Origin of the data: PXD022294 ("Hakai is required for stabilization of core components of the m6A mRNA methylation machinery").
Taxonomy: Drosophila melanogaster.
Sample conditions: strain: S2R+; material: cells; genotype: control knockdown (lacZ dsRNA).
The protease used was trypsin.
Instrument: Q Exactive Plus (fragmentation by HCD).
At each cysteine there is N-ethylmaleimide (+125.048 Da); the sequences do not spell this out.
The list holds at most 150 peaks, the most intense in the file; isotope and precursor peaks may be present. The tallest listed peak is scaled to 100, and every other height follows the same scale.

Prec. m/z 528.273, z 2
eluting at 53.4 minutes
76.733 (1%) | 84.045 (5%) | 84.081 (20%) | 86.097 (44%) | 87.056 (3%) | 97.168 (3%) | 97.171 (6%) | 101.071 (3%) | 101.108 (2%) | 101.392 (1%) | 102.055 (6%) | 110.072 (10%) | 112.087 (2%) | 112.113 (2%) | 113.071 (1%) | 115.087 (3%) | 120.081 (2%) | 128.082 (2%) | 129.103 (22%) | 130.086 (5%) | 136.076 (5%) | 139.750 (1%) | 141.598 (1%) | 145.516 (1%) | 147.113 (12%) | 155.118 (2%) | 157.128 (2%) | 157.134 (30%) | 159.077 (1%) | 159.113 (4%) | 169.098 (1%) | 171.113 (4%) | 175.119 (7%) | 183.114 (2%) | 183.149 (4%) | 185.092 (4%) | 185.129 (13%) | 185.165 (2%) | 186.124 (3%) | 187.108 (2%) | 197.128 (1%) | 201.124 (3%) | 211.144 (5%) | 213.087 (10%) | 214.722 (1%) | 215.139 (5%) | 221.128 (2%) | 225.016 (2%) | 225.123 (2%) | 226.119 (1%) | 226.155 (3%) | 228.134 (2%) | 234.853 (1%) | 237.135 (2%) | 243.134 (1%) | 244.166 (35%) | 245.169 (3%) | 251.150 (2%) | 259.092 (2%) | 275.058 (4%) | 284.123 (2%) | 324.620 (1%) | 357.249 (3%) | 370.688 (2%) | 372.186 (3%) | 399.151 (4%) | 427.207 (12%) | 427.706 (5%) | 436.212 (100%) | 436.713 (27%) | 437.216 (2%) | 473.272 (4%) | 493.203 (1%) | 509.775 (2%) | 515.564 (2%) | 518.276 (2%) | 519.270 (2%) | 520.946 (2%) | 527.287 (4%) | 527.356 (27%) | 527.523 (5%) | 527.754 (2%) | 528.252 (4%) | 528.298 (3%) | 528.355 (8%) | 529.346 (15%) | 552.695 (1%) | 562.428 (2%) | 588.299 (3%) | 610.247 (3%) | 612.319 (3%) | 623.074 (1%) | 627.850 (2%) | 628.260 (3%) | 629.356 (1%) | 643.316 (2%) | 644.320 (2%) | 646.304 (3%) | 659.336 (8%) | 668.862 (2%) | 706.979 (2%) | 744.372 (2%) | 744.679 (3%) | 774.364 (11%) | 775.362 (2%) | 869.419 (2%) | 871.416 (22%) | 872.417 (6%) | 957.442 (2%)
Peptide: AIPDADAGTPK
Estimated probability: 0.99
PTMs: none | Molecular formula: C45H74N12O17 | Calculated monoisotopic mass: 1054.5295 Da | Explained intensity: 64% | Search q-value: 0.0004 | Protein: LD23810p (CG9346, Q7K0X5) | Residues: 680-690 | Measured neutral mass: 1054.531 Da | Order not fixed by the main ion series: A1-I2, A7-T9
Ion assignments: 84.081 (immonium K-NH3) | 86.097 (immonium L/I) | 101.108 (immonium K) | 129.103 (y(1)-H2O) | 130.086 (y(1)-NH3) | 147.113 (y(1)) | 157.134 (a(2)) | 159.077 (int GT) | 183.149 (int IP-CO) | 185.092 (int PD-CO) | 185.129 (b(2)) | 211.144 (int IP) | 213.087 (int PD) | 226.155 (y(2)-H2O) | 228.134 (y(5)-H2O^2+) | 244.166 (y(2)) | 245.169 (y(2) iso1) | 284.123 (int PDA) | 399.151 (int PDAD) | 427.207 (y(9)-H2O^2+) | 427.706 (y(9)-H2O^2+ iso1) | 436.212 (y(9)^2+) | 436.713 (y(9)^2+ iso1) | 437.216 (y(9)^2+ iso2) | 473.272 (y(5)) | 519.270 (precursor-H2O^2+) | 588.299 (y(6)) | 659.336 (y(7)) | 774.364 (y(8)) | 775.362 (y(8) iso1) | 871.416 (y(9)) | 872.417 (y(9) iso1)